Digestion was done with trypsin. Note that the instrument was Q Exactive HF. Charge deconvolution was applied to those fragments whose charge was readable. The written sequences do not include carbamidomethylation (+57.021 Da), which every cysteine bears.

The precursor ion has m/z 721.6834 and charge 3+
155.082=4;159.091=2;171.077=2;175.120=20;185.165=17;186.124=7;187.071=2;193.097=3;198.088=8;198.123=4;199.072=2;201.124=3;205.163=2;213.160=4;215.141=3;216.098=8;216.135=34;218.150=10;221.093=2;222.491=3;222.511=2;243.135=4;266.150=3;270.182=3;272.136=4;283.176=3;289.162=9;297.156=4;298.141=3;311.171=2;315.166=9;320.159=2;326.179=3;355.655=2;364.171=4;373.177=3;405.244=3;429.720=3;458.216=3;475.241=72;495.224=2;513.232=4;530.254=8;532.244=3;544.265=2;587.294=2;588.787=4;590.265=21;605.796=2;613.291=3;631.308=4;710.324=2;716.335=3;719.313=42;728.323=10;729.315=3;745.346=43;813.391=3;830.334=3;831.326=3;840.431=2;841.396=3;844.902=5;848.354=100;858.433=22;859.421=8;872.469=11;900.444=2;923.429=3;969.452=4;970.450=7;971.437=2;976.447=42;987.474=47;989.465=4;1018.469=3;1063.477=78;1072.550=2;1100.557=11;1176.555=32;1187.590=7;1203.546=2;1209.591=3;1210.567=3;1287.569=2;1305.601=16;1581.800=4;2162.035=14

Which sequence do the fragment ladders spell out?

Precursor record: m/z 721.6834 | charge 3+ | neutral mass 2162.028 Da.

We read the y series from the C-terminus, starting from water plus a proton (19.018):
y1 175.120: +156.102 = R
y2 289.162: +114.042 = N
y3 475.241: +186.079 = W
y4 590.265: +115.024 = D
y5 719.313: +129.048 = E
y6 848.354: +129.041 = E
y7 976.447: +128.093 = K
y8 1063.477: +87.030 = S
y9 1176.555: +113.078 = L/I
y10 1305.601: +129.046 = E
Mass difference, last y ion to MH+: 857.43 = unidentified residues

The b series goes from the N-terminus, and its starting value is a proton (1.007):
b2 186.124: +185.117 = a gap consistent with G + K
b3 315.166: +129.042 = E
b5 530.254: +215.088 = a gap consistent with N + T, or Q + S
b6 631.308: +101.054 = T
b7 745.346: +114.038 = N
b8 858.433: +113.087 = L/I
b9 987.474: +129.041 = E
b10 1100.557: +113.083 = L/I
b11 1187.590: +87.033 = S

Reading, N- to C-terminus: <gap 185.117>E<gap 215.088>TNLELSKEEDWNR (unresolved stretches are given as masses). Any L could be I.

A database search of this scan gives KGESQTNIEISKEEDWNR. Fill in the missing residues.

KG weighs 185.116, for the gap of 185.117.
SQ weighs 215.091, for the gap of 215.088.
Whole peptide: calculated 2162.024 Da, measured 2162.028.

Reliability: firm, 99%
Peaks accounted for:
ion	m/z
y1	175.120
y2	289.162
y3	475.241
y4	590.265
y5	719.313
y6	848.354
y7	976.447
y8	1063.477
y8(2+)	532.244
y9	1176.555
y9(2+)	588.787
y10	1305.601
y16(2+)	989.465
b2	186.124
b3	315.166
b5	530.254
b6	631.308
b7	745.346
b7(2+)	373.177
b8	858.433
b8(2+)	429.720
b9	987.474
b10	1100.557
b11	1187.590
b15(2+)	844.902
y2-NH3	272.136
y3-NH3	458.216
y6-H2O	830.334
y6-NH3	831.326
b3-H2O	297.156
b3-NH3	298.141
b5-NH3	513.232
b6-H2O	613.291
b7-NH3	728.323
b7-H2O(2+)	364.171
b8-H2O	840.431
b8-NH3	841.396
b9-H2O	969.452
b9-NH3	970.450
int GE	187.071
int SQ-H2O	198.088
int SK-H2O	198.123
int IS	201.124
int IE-CO	215.141
int SQ	216.098
int SK	216.135
int IE	243.135
Imm-W	159.091